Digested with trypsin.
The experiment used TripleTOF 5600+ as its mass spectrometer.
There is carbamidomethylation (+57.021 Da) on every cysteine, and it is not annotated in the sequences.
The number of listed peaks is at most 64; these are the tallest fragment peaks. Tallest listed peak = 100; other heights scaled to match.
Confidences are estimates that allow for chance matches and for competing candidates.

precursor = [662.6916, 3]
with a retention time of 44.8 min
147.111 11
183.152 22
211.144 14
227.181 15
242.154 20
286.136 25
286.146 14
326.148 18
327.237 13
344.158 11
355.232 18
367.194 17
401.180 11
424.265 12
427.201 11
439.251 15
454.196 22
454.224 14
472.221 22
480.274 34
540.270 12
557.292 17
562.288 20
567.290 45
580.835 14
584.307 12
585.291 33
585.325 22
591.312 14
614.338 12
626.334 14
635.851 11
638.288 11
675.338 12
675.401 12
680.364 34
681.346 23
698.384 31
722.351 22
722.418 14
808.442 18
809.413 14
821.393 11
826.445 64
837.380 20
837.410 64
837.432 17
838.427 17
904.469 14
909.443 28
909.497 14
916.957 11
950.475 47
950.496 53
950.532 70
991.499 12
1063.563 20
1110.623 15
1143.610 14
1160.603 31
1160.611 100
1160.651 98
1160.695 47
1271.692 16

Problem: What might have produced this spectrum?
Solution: AGGSAGALLQPLLDNQIGYK [99%]

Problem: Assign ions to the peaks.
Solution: 147.111 -> y1, 367.194 -> y3, 480.274 -> y4, 837.410 -> y7, 950.496 -> y8, 1063.563 -> y9, 1160.611 -> y10, 344.158 -> b5, 401.180 -> b6, 472.221 -> b7, 585.291 -> b8, 698.384 -> b9, 826.445 -> b10, 591.312 -> y5-NH3, 1143.610 -> y10-NH3, 635.851 -> y11-H2O^2, 326.148 -> b5-H2O, 454.196 -> b7-H2O, 567.290 -> b8-H2O, 680.364 -> b9-H2O, 808.442 -> b10-H2O, 809.413 -> b10-NH3, 211.144 -> internal PL, 355.232 -> internal LLQ, 439.251 -> internal PLLD